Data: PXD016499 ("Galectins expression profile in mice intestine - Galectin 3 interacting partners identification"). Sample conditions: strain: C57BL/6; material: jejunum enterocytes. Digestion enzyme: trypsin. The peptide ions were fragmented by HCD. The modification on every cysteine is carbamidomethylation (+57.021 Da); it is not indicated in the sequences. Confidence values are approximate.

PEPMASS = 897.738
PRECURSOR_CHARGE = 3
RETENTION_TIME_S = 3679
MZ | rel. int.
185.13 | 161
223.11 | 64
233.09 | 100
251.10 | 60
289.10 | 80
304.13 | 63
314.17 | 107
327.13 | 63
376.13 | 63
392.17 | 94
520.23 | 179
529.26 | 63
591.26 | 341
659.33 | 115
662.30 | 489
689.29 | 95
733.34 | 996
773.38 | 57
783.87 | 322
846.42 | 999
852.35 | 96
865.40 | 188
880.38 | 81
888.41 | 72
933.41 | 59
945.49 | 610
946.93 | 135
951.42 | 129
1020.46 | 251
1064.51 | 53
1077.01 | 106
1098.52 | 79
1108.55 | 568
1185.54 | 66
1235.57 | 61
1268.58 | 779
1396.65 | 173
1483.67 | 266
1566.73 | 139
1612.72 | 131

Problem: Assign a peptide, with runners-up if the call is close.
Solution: {"YSAGCIFYYPSFHSTHNPSQAEK": "99%"}

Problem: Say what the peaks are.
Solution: a2 = 223.11, b2-H2O = 233.09, b2 = 251.10, int(AGC) = 289.10, b3-H2O = 304.13, int(SAGC) = 376.13, y6 = 659.33, y7 = 773.38, y14(2+) = 783.87, y15(2+) = 865.40, y16(2+) = 946.93, y17(2+) = 1020.46, y18(2+) = 1077.01, y10 = 1098.52, y20(2+) = 1185.54, y11 = 1235.57, y14 = 1566.73